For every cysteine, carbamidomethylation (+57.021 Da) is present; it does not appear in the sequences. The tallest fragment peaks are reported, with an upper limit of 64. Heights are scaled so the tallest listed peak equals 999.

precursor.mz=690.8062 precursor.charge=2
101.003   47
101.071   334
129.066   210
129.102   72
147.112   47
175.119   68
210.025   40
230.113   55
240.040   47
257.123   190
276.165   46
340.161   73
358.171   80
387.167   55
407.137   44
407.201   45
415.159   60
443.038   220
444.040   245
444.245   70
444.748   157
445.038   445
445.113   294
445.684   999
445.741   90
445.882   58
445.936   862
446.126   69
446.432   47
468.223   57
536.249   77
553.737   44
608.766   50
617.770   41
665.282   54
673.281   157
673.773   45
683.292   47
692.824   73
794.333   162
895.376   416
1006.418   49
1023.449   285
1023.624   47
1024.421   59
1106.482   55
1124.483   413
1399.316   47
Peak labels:
y_1 +R: 175.119
y_2 +T: 276.165
y_3 +M: 407.201
y_4 +E: 536.249
y_5 +E: 665.282
y_6 +E: 794.333
y_7 +T: 895.376
y_8 +Q: 1023.449
y_9 +T: 1124.483
b_2 +GA: 129.066
b_3 +Q: 257.123
b_4 +T: 358.171
y_8-17: 1006.418
y_9-18: 1106.482
y_9-18^2+: 553.737
y_10-18^2+: 617.770
b_4-18: 340.161
b_5-18: 468.223
a_2: 101.071
What it could be:
#1 GAQTQTEEEMTR 99%
Modified residues: none
Theoretical neutral mass: 1379.5987 Da
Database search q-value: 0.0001
From protein: Follistatin-related protein 1 (FSTL1, Q12841)
Residues: 274-285
Species: Homo sapiens
Observed mass: 1379.598 Da
Order taken from the database: G1-A2

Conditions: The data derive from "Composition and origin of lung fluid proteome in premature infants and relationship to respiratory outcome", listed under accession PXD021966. The sample is from Homo sapiens. Sample conditions: material: tracheal aspirate; clinical group: intubated premature infant with lung injury. Protein cleavage by trypsin. Instrument = Q Exactive; fragmentation = HCD.